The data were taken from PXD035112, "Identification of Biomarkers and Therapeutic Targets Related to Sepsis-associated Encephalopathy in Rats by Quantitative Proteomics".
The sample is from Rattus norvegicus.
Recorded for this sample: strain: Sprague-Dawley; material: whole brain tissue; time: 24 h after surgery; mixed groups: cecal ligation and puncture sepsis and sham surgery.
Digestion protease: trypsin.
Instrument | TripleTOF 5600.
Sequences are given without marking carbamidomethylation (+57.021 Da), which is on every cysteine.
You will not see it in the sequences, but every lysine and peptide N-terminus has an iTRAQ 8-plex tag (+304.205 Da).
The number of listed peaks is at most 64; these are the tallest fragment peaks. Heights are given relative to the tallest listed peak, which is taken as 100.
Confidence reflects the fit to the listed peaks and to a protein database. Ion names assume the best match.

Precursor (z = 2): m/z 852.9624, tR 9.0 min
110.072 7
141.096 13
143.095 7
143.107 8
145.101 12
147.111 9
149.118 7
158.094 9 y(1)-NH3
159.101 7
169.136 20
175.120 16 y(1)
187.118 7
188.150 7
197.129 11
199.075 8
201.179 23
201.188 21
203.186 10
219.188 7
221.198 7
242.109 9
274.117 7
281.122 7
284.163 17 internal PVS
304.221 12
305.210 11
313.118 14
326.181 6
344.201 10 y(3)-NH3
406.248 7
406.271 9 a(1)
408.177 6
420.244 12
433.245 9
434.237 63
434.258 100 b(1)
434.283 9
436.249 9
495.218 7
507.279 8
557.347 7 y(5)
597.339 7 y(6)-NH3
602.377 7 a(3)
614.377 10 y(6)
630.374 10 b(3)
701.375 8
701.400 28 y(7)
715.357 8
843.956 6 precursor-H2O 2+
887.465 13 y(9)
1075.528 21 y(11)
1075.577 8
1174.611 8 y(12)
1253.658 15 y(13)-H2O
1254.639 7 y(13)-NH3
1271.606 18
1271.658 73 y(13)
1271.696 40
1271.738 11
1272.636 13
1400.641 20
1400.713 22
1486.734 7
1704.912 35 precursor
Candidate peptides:
* EPVSTGESGPVSVR | 99%
Modifications: only the fixed ones
Chemical formula: C65[13C]7H121N20[15N]O26
Precursor error: +6.2 ppm
Explained intensity: 43%
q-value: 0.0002
Source protein: G protein-regulated inducer of neurite outgrowth 1 (Gprin1, A0A8I6AJM0)
Observed mass: 1703.910 Da
Order not fixed by the main ion series: S4-T5, G6-E7, P10-V13